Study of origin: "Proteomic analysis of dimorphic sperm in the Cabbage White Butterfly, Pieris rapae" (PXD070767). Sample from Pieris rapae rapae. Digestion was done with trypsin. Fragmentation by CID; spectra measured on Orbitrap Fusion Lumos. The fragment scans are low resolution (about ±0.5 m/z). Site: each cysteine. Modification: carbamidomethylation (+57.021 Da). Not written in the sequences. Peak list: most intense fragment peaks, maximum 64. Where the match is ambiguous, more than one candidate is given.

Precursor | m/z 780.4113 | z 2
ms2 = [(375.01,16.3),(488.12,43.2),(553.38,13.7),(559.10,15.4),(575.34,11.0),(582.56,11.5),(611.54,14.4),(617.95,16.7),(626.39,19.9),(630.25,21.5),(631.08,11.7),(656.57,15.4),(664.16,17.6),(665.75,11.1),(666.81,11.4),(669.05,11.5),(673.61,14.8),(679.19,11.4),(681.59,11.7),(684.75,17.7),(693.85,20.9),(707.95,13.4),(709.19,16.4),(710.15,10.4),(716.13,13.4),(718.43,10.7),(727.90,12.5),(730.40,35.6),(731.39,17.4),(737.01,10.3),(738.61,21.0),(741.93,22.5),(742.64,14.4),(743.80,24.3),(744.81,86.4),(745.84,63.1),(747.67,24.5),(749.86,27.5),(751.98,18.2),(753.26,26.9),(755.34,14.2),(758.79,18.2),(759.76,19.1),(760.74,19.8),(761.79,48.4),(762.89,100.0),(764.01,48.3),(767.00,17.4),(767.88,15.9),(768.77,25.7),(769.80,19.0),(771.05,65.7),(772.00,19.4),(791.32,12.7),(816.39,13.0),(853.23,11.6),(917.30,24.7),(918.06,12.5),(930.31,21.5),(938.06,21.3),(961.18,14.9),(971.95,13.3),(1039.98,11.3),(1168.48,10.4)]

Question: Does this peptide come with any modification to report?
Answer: No modification to report.

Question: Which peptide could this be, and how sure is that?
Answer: ITQSSINWAAIAER 98%

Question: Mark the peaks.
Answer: prec-18^2 at 771.05, y(4) at 488.12, y(6) or b(6) at 630.25, b(8) or y(8) at 930.31, y(3) at 375.01, y(5) at 559.10, y(7) at 816.39, b(11)-17 at 1168.48

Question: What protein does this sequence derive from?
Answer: ATP synthase subunit d, mitochondrial (PIBRA_LOCUS9317, A0A9P0TT67, Pieris brassicae), residues 5 to 18.

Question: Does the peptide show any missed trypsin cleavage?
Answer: None present.